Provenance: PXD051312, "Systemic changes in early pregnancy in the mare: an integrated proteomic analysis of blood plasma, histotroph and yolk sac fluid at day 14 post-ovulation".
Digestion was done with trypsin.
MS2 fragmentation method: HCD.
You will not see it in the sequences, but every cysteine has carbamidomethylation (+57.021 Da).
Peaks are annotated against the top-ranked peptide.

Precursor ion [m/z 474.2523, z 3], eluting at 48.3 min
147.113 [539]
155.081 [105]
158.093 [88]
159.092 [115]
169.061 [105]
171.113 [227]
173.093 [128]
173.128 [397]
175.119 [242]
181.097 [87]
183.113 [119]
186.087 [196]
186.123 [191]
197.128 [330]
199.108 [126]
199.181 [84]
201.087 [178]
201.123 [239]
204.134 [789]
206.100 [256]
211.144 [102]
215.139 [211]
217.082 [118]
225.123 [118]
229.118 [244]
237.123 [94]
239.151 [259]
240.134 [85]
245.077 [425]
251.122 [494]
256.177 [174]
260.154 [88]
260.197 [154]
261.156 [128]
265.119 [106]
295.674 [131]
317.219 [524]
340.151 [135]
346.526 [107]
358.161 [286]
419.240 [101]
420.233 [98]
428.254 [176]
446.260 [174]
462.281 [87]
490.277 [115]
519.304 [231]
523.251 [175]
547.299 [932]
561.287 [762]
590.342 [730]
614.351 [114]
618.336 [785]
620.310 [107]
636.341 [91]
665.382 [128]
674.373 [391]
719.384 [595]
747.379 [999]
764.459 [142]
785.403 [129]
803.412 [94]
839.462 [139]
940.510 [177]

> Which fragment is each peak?
147.113,y1
171.113,int. LG
173.093,int. AE-CO
186.123,y2-H2O
201.087,int. AE
201.123,int. ID-CO
204.134,y2
217.082,int. DE-CO
229.118,int. ID
239.151,b2-NH3
245.077,int. DE
256.177,b2
317.219,y3
340.151,int. EID-H2O
358.161,int. EID
419.240,b3
428.254,y4-H2O
446.260,y4
462.281,a4
490.277,b4
519.304,a5
547.299,b5
561.287,y5
590.342,a6
618.336,b6
674.373,y6
719.384,a7
747.379,b7
785.403,y7-H2O
803.412,y7

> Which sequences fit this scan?
VRYAGAEIDELGK [very strong]

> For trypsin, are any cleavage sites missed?
missed=1; after R2.

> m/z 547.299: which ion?
m/z 547.299 is identified as b5, representing the first 5 residues (VRYAG), charge 1+.

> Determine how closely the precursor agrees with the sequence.
The mass error is -0.5 ppm, as the calculated m/z is 474.2525.

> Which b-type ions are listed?
b2, b3, b4, b5, b6 and b7.